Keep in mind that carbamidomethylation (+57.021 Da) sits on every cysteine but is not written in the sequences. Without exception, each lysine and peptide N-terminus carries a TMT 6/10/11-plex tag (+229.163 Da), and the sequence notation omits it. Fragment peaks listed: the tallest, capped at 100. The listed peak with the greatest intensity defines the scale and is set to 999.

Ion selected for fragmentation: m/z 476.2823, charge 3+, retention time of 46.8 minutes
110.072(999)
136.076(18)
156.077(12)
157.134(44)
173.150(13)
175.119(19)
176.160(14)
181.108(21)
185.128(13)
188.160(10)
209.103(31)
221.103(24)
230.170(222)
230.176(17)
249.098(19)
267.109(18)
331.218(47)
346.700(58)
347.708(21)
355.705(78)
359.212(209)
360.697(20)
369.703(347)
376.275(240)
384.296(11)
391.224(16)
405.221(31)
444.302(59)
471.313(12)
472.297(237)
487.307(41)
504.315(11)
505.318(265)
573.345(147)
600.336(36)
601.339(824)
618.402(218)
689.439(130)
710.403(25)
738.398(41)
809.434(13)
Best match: ELEHALEK [0.99]
Elemental formula: C58[13C]8H109N13[15N]2O19
Monoisotopic mass: 1425.8233 Da
Precursor mass error: +1.2 ppm
Protein: Porphobilinogen deaminase (HMBS, P08397)
Location: 80-87
Organism: Homo sapiens
Neutral mass: 1425.825 Da
Order not shown by the fragments: none
Peak identities: 376.275 y1 +K, 505.318 y2 +E, 618.402 y3 +L, 689.439 y4 +A, 359.212 b1 +E, 472.297 b2 +L, 601.339 b3 +E, 738.398 b4 +H, 369.703 b4^2+, 809.434 b5 +A, 405.221 b5^2+, 487.307 y2-18, 360.697 b4-18^2+, 331.218 a1, 444.302 a2, 573.345 a3, 710.403 a4, 157.134 AL-28 internal, 181.108 HA-28 internal, 185.128 AL internal, 209.103 HA internal, 249.098 EH-18 internal, 267.109 EH internal, 110.072 imm H, 230.170 tag ion

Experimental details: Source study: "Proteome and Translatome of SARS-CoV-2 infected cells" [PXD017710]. The analysed material came from Homo sapiens. Sample details: run type: fraction series; material: cells; fraction: 2. For digestion, trypsin was used. Which instrument and fragmentation? Q Exactive HF and HCD.